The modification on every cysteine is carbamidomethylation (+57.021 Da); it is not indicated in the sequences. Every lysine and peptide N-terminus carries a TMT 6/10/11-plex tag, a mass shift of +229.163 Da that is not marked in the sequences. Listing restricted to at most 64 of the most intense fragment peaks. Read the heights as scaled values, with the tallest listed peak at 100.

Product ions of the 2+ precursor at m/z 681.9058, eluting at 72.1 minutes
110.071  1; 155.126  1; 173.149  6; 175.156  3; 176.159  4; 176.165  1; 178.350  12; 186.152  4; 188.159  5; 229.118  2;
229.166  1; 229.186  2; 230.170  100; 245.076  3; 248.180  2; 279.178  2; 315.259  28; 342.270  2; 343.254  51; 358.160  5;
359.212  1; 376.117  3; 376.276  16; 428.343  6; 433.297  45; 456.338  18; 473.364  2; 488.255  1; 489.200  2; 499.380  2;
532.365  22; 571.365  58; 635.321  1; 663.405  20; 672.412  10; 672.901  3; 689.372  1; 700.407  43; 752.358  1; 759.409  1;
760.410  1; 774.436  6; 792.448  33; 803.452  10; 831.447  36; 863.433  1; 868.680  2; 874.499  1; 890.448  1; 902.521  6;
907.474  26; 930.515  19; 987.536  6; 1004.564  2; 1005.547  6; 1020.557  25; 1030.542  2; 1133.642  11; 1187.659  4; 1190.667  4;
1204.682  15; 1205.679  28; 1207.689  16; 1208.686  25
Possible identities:
#1 LIDEMVGK (confident)
Monoisotopic mass: 1361.7994 Da | Precursor mass error: -1.7 ppm | Backbone bonds with an ion: 7 of 7 | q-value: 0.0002 | Precursor neutral mass: 1361.797 Da
Peak labels: 229.12 int(ID); 230.17 cleaved tag; 245.08 int(DE); 315.26 a1; 343.25 b1; 358.16 int(IDE); 376.12 int(DEM); 376.28 y1; 428.34 a2; 433.30 y2; 456.34 b2; 489.20 int(IDEM); 532.37 y3; 571.37 b3; 663.41 y4; 672.41 a4; 672.90 p-H2O^2+; 700.41 b4; 774.44 y5-H2O; 792.45 y5; 803.45 a5; 831.45 b5; 890.45 y6-NH3; 902.52 a6; 907.47 y6; 930.52 b6; 987.54 b7; 1020.56 y7

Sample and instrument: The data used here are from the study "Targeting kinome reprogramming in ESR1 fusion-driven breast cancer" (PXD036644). Organisms in this study: Homo sapiens and Mus musculus. Digest: trypsin. The peptide ions were fragmented by HCD; the mass spectrometer was LTQ Orbitrap.